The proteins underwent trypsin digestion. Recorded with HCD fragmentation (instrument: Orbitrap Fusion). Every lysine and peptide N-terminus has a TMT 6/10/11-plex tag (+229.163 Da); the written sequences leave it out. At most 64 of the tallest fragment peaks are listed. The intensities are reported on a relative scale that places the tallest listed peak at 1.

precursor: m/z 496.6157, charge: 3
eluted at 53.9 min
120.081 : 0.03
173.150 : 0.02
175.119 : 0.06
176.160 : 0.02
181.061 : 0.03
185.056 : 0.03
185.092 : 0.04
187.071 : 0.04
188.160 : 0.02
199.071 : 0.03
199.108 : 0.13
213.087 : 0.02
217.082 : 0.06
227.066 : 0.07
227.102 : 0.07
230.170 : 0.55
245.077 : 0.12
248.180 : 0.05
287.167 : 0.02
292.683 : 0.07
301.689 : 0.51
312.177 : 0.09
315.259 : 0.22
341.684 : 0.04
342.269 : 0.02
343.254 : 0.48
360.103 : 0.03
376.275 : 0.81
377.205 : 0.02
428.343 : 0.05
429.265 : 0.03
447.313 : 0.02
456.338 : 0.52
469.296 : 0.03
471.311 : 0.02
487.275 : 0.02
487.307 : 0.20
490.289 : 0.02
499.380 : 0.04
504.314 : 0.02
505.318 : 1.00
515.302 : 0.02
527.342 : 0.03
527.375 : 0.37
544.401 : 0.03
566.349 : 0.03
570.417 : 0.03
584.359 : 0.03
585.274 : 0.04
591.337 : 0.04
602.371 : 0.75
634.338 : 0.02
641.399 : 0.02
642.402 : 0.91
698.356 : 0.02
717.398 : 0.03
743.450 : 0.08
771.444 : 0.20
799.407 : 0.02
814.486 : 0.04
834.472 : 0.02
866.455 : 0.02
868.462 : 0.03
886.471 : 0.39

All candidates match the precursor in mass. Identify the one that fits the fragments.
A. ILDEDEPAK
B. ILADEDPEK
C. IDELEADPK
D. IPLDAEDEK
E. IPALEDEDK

B, namely ILADEDPEK.

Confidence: firm
Annotated peaks: 505.318 (y2); 642.402 (b4); 376.275 (y1); 602.371 (y3); 230.170 (intact tag); 456.338 (b2); 301.689 (y3 2+); 343.254 (b1); 886.471 (b6); 527.375 (b3); 315.259 (a1); 487.307 (y2-H2O); 771.444 (b5); 199.108 (internal PE-CO); 245.077 (internal DE); 743.450 (a5); 292.683 (y3-H2O 2+); 227.102 (internal PE); 227.066 (internal DE-H2O); 217.082 (internal DE-CO); 428.343 (a2); 187.071 (internal AD); 185.092 (internal DP-CO); 499.380 (a3); 717.398 (y4); 360.103 (internal DED); 868.462 (b6-H2O); 584.359 (y3-H2O); 213.087 (internal DP)